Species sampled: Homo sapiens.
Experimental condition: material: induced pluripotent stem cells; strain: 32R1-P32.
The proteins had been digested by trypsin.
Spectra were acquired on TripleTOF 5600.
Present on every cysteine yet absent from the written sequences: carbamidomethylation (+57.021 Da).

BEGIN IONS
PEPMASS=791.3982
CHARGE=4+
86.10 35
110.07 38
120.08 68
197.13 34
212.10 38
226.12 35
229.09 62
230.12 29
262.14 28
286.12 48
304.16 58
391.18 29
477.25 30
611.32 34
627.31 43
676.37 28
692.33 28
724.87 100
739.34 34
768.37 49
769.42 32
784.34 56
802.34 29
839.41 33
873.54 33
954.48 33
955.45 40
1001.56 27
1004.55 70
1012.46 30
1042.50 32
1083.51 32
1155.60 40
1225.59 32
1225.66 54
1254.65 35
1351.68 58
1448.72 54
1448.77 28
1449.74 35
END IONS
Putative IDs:
1. GAGNTSSLNPLAVGFVQTPPVISSAHIQDER: weak
Precursor neutral mass: 3161.564 Da
Peak assignments:
| m/z | ion |
|---|---|
| 86.10 | Imm-L/I |
| 110.07 | Imm-H |
| 120.08 | Imm-F |
| 304.16 | y2+ |
| 724.87 | y13++ |
| 955.45 | y8+ |
| 1042.50 | y9+ |
| 1155.60 | y10+ |
| 1254.65 | y11+ |
| 1351.68 | y12+ |
| 1448.77 | y13+ |